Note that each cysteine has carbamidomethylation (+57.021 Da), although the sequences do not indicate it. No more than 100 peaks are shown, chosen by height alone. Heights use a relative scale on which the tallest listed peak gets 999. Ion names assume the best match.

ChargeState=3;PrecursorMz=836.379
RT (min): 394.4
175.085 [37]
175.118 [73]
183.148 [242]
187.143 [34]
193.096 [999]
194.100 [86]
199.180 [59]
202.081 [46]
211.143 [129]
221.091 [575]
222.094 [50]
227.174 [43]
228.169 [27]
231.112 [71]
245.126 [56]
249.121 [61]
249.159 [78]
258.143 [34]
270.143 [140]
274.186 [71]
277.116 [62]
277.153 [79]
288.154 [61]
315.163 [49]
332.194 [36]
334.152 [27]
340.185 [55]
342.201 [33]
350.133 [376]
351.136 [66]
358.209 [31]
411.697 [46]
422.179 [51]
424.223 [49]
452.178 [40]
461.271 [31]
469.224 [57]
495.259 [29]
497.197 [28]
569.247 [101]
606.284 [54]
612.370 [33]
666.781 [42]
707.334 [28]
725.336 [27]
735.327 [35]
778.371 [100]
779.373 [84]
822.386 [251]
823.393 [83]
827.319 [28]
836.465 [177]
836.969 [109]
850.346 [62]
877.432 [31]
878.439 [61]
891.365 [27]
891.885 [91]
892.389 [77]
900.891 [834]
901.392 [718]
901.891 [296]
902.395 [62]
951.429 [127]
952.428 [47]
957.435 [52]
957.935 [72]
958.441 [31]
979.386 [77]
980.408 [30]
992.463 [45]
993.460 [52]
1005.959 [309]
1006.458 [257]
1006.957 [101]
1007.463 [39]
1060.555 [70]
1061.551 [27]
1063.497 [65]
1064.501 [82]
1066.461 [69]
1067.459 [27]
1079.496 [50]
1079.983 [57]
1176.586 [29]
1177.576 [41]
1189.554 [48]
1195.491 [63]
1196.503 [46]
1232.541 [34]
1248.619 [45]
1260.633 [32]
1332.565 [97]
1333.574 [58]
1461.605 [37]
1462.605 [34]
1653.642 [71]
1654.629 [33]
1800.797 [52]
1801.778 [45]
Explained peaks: 175.118: y1; 183.148: internal PI-CO; 193.096: a2; 194.100: a2+i; 211.143: internal PI; 221.091: b2; 222.094: b2+i; 245.126: internal FP; 249.121: internal EF-CO; 277.116: internal EF; 340.185: internal PLE; 350.133: b3; 351.136: b3+i; 358.209: internal FPI; 411.697: y7(2+); 422.179: y3; 469.224: internal PLEE; 497.197: b4; 569.247: y4; 606.284: internal PLEEH; 666.781: y11(2+); 707.334: b6; 725.336: y6; 735.327: internal PLEEHE; 822.386: y7; 823.393: y7+i; 891.885: b15(2+); 892.389: b15(2+)+i; 900.891: y15(2+); 901.392: y15(2+)+i; 901.891: y15(2+)+2i; 902.395: y15(2+)+3i; 951.429: y8; 952.428: y8+i; 957.435: y16(2+); 957.935: y16(2+)+i; 958.441: y16(2+)+2i; 1005.959: y17(2+); 1006.458: y17(2+)+i; 1006.957: y17(2+)+2i; 1007.463: y17(2+)+3i; 1066.461: y9; 1067.459: y9+i; 1079.496: y18(2+); 1195.491: y10; 1196.503: y10+i; 1332.565: y11; 1333.574: y11+i; 1461.605: y12; 1462.605: y12+i
Top candidate: GYEFPIPLEEHEDEPGVFSCR (secure)
Share of listed intensity explained: 73%
Observed mass: 2506.115 Da

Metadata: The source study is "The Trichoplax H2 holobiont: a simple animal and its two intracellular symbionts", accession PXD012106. Sample organism: Trichoplax sp. H2. Sample details: material: whole animals. Proteins were digested with trypsin. Acquired on Q Exactive with HCD.